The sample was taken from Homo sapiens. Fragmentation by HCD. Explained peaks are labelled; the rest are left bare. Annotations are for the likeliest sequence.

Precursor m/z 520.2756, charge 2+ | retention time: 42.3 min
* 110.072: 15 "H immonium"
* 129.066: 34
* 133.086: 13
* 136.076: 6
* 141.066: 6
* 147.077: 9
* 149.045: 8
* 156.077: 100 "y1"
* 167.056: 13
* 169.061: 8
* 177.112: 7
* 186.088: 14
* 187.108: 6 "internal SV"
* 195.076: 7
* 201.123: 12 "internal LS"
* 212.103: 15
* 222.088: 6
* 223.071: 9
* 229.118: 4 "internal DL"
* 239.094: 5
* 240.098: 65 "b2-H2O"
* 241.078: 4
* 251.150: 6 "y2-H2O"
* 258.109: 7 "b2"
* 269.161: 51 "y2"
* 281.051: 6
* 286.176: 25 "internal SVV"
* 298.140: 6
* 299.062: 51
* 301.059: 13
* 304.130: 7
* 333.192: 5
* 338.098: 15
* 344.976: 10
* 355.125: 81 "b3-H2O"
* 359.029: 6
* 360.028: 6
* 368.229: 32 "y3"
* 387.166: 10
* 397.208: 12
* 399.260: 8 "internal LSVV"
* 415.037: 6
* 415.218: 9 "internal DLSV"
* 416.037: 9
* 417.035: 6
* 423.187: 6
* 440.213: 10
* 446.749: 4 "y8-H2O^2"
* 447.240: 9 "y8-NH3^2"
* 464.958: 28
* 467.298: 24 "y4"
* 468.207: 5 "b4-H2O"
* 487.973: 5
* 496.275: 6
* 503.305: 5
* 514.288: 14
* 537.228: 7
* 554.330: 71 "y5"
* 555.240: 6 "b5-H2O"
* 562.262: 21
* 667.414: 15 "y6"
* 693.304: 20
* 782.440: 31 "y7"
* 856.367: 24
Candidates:
  EQDLSVVIH, 0.99
Monoisotopic mass: 1038.5346 Da | Explained intensity: 55% | Backbone bonds with an ion: 7 of 8 | Residues whose order the peaks leave open: E1-Q2